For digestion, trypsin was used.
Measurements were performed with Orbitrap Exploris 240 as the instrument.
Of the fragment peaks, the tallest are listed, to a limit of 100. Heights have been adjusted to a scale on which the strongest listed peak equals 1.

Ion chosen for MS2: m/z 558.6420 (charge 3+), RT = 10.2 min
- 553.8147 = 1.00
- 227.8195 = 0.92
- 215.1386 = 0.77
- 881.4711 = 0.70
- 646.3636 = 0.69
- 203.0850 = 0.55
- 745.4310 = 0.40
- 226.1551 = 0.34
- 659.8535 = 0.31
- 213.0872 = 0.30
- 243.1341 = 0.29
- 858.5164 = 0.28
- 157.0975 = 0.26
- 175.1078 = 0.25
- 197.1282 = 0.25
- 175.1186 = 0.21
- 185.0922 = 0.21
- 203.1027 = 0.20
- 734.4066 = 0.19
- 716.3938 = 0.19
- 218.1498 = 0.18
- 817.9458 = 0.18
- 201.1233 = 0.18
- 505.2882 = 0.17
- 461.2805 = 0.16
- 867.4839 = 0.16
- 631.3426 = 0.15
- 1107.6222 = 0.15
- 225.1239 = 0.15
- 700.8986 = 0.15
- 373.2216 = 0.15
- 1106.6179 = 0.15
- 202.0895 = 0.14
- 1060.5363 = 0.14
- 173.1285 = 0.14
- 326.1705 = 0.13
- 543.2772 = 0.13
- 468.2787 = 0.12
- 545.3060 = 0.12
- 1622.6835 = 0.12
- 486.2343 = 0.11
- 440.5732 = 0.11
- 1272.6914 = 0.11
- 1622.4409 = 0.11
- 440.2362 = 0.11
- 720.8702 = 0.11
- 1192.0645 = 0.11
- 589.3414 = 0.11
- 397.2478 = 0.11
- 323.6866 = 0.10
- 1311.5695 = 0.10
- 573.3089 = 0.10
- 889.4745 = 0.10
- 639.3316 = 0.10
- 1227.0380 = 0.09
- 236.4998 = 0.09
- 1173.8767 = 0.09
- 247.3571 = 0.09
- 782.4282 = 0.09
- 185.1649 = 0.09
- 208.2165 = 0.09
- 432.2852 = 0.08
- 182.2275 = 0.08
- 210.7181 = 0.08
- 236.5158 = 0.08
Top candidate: EILPDPKFSSQTIAK [very high]
Mods: none
Formula: C76H124N18O24
Monoisotopic mass: 1672.9036 Da
Error: +0.3 ppm
Matched intensity: 37%
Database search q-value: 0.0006
Measured neutral mass: 1672.904 Da
Marked peaks: y2 at 218.15 | y4 at 432.29 | y7 at 734.41 | y8 at 881.47 | y9^2 at 505.29 | y10 at 1106.62 | y10^2 at 553.81 | y12^2 at 659.85 | y12^3 at 440.24 | y13^2 at 716.39 | b2 at 243.13 | y2-NH3 at 201.12 | y10-NH3^2 at 545.31 | b2-H2O at 225.12 | a2 at 215.14 | LPD internal at 326.17 | PKF internal at 373.22 | y12^3 isotope at 440.57 | y10 isotope at 1107.62
Likely co-fragmented peptide: TTPSIVAYKDGEILVGQSAKR, 4+, precursor 559.06. Ions: y1 at 175.12 | b2 at 203.10 | y4 at 461.28 | y5 at 589.34 | y6 at 646.36 | y7 at 745.43 | y8 at 858.52 | y12 at 1272.69